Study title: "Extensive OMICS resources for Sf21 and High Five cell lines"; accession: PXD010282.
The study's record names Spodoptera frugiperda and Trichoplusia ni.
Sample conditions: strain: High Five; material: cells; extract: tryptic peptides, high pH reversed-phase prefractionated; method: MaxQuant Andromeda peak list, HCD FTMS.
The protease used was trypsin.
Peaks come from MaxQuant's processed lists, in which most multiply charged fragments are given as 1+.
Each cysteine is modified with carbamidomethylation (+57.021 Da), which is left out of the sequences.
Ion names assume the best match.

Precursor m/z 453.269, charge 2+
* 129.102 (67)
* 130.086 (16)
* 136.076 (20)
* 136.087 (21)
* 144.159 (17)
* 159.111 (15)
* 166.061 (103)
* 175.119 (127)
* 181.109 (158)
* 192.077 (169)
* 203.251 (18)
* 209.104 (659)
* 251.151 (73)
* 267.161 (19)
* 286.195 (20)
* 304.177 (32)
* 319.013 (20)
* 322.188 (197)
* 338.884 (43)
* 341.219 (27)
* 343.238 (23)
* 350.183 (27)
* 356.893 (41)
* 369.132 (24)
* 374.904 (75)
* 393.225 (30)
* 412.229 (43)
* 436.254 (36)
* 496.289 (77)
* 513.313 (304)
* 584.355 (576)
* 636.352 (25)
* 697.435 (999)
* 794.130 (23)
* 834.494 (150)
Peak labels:
* 175.12 = y1
* 513.31 = y4
* 584.36 = y5
* 697.44 = y6
* 834.49 = y7
* 209.10 = b2
* 322.19 = b3
* 393.23 = b4
* 496.29 = y4-NH3
* 304.18 = b3-H2O
* 181.11 = a2
* 251.15 = HL internal
Peptide candidates:
  AHLAPLQR 0.99
Mods: none
Molecular formula: C40H68N14O10
Monoisotopic mass: 904.5243 Da
Cleavages seen: 5 of 7
Stretches of unproven order: P5-Q7